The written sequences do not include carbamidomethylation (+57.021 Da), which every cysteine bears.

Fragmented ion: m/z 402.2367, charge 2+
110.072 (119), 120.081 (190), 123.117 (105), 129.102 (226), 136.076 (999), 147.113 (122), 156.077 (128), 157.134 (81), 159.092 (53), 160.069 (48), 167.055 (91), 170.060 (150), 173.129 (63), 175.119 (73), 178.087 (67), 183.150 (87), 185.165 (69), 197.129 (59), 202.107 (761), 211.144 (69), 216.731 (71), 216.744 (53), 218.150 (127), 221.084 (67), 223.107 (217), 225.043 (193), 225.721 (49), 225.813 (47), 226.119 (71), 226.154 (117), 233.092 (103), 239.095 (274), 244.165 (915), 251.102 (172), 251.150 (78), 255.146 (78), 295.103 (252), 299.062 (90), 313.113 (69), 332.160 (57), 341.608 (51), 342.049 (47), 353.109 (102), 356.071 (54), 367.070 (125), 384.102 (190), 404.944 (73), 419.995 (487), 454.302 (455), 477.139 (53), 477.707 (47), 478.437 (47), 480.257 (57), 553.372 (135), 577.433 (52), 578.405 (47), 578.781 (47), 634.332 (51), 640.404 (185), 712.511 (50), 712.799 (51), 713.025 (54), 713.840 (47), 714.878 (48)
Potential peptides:
  YSVPLPK (99%)
Mods: none | Elemental formula: C39H62N8O10 | Calculated mass: 802.4589 Da | Precursor mass error: -0.1 ppm | Bond coverage: 5 of 6 | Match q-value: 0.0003 | Residues whose order the peaks leave open: P4-L5
Ions assigned: 147.11 y1 | 244.17 y2 | 454.30 y4 | 553.37 y5 | 640.40 y6 | 251.10 b2 | 129.10 y1-H2O | 226.15 y2-H2O | 233.09 b2-H2O | 332.16 b3-H2O | 223.11 a2 | 136.08 Imm-Y

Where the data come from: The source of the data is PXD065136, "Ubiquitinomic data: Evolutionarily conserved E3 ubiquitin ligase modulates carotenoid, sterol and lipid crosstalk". The sample was obtained from Phaffia rhodozyma. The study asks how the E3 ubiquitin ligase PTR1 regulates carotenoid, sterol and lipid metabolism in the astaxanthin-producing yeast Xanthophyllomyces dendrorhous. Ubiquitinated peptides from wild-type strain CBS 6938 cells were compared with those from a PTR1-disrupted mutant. Recorded for this sample: strain: CBS 6938; material: cells; time: 12 h culture; extract: K-ε-GG ubiquitin remnant peptide enrichment. Protein cleavage by trypsin. The instrument was Q Exactive HF-X, and the fragmentation method was HCD.